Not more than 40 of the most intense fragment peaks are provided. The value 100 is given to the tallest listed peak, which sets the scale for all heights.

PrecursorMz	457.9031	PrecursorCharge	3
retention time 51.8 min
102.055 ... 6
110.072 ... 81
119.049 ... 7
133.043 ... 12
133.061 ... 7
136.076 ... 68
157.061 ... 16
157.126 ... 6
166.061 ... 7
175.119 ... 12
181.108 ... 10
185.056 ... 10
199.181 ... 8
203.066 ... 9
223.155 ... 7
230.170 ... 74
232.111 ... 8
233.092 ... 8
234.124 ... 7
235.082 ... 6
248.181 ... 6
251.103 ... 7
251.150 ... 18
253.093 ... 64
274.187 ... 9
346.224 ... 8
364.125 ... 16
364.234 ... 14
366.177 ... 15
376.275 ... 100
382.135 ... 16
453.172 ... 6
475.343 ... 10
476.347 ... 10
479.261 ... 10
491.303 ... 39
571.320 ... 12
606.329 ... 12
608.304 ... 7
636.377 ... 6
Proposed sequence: LLHDEASDDK(+229.16), probable, 95%
PTMs: a TMT 6/10/11-plex tag on K10 | Molecular formula: C55[13C]4H95N14[15N]O22 | Precursor error: -0.4 ppm | Explained intensity: 55% | Bonds covered: 6 of 9 | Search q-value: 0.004 | From protein: RE24907p (Saf-B, Q8IGV1) | Protein's organism: Drosophila melanogaster
Marked peaks:
* 376.275 = y1
* 110.072 = imm(H)
* 230.170 = tag ion
* 491.303 = y2
* 364.125 = internal-HDE-H2O
* 382.135 = internal-HDE
* 366.177 = internal-LHD
* 364.234 = b3
* 606.329 = y3
* 479.261 = b4
* 346.224 = b3-H2O
* 199.181 = a2
* 608.304 = b5
* 453.172 = internal-HDEA
* 102.055 = imm(E)

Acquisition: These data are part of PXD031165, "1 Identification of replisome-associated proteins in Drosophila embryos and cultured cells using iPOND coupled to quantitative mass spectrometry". Sample source (organism): Drosophila melanogaster. iPOND (isolation of proteins on nascent DNA) coupled to TMT quantitative proteomics was used to identify replication fork-associated proteins in post-MZT Drosophila embryos and cultured S2 cells. EdU pulse-labelled samples were compared with thymidine chase controls across biological replicates multiplexed in one TMT experiment per system. Sample conditions: material: whole embryos; time: 3-5 h after egg laying (post-MZT); extract: iPOND streptavidin pull-down of EdU-labelled nascent chromatin; multiplexed conditions: EdU pulse and thymidine chase replicates. Digestion protease: trypsin. The data were collected using HCD fragmentation.